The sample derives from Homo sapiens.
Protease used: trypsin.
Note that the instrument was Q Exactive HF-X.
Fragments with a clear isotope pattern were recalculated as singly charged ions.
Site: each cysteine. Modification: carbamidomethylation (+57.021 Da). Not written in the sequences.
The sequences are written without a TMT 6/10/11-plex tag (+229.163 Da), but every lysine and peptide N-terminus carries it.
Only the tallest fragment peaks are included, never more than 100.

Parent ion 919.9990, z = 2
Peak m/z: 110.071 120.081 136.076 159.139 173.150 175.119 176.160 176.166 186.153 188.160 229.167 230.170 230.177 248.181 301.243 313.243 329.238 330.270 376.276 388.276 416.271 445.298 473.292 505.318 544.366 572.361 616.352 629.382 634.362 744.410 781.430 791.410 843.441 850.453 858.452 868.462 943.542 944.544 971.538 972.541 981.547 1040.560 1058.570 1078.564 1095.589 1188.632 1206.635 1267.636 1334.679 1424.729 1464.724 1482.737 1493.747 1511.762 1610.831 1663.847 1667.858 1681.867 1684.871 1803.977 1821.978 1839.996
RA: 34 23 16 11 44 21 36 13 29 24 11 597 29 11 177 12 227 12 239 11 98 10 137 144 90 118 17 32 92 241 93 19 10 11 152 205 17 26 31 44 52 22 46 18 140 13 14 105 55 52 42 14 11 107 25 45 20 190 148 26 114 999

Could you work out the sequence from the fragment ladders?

The precursor sits at m/z 919.9990 with charge 2+, so the neutral mass is 1837.983 Da.

y series (read from the C-terminus; start 19.018, water plus a proton):
y1 376.276: +357.258 = K(+229.16)
y2 505.318: +129.042 = E
y3 634.362: +129.044 = E
y4 781.430: +147.068 = F
y5 868.462: +87.032 = S
y6 981.547: +113.085 = L/I
y7 1095.589: +114.042 = N
y9 1267.636: +172.047 = possibly D + G
From: last y ion; to: whole peptide (MH+); difference: 571.35 = possibly R + W, after taking off the terminal +229.16

The b series goes from the N-terminus, and its starting value is a proton (1.007):
b1 329.238: +328.231 = V with the terminal +229.16
b2 416.271: +87.033 = S
b3 473.292: +57.021 = G
b4 572.361: +99.069 = V
b5 629.382: +57.021 = G
b6 744.410: +115.028 = maybe D
b7 858.452: +114.042 = N
b8 971.538: +113.086 = L/I
b9 1058.570: +87.032 = S
b11 1334.679: +276.109 = possibly E + F
Going from the last b ion to the whole peptide (MH+ minus water): 486.30 = possibly E + K(+229.16)

Putting the steps together: VSGVG<115.028>NLSFEEK. This is not a full sequence. L stands for leucine or isoleucine, which have the same mass.

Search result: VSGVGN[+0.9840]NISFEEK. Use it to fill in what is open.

Gap 115.028 -> N[+0.9840] (115.027)
Calculated mass 1837.983 Da; observed 1837.983 Da.

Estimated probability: 0.99
Peak assignments: 120.081 immonium F | 230.170 tag ion | 301.243 a1 | 329.238 b1 | 376.276 y1 | 388.276 a2 | 416.271 b2 | 445.298 a3 | 473.292 b3 | 505.318 y2 | 544.366 a4 | 572.361 b4 | 616.352 y3-18 | 629.382 b5 | 634.362 y3 | 744.410 b6 | 781.430 y4 | 850.453 y5-18 | 858.452 b7 | 868.462 y5 | 943.542 a8 | 971.538 b8 | 981.547 y6 | 1040.560 b9-18 | 1058.570 b9 | 1078.564 y7-17 | 1095.589 y7 | 1267.636 y9 | 1334.679 b11